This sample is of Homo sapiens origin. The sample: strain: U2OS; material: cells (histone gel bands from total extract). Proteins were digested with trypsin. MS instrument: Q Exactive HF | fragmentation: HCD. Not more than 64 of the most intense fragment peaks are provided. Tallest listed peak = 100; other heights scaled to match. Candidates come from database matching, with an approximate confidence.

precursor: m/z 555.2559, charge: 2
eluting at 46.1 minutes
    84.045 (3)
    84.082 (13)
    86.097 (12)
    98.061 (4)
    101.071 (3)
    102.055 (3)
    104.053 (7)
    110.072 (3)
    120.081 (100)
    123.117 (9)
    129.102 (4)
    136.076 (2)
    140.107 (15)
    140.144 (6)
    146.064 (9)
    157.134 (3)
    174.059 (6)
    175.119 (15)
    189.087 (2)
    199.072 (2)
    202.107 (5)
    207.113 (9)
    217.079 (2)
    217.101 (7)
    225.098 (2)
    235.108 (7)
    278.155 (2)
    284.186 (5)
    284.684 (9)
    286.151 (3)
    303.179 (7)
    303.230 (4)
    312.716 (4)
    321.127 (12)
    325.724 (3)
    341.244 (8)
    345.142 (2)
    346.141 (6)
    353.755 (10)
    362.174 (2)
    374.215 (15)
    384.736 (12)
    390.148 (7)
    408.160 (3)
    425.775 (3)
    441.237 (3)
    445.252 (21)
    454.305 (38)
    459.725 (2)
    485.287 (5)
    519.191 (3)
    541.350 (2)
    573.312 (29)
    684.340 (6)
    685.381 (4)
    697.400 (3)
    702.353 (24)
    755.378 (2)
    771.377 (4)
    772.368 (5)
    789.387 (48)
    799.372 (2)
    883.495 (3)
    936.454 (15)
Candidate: (ac)-MFSEQAAQR (prob. 99%)
Modified residues: acetylation on the N-terminus; Elemental formula: C46H72N14O16S; Monoisotopic mass: 1108.4971 Da; Mass error: +0.1 ppm; Share of listed intensity explained: 61%; Backbone bonds with an ion: 8 of 8; Protein: DNA polymerase delta subunit 2 (POLD2, P49005); Protein positions: 1-9; Protein's organism: Homo sapiens; Precursor neutral mass: 1108.497 Da; Stretches of unproven order: none
Peak identities: 120.08: immonium F; 789.39: y7; 573.31: y5; 702.35: y6; 445.25: y4; 175.12: y1; 374.22: y3; 936.45: y8; 321.13: b2; 146.06: a1; 207.11: internal-FS-CO; 104.05: immonium M; 303.18: y2; 235.11: internal-FS; 390.15: b3-H2O; 174.06: b1; 684.34: y6-H2O; 771.38: y7-H2O; 519.19: b4-H2O; 286.15: y2-NH3; 408.16: b3; 101.07: immonium Q; 102.06: immonium E; 84.05: immonium E-H2O; 345.14: internal-SEQ; 459.73: y8-H2O^2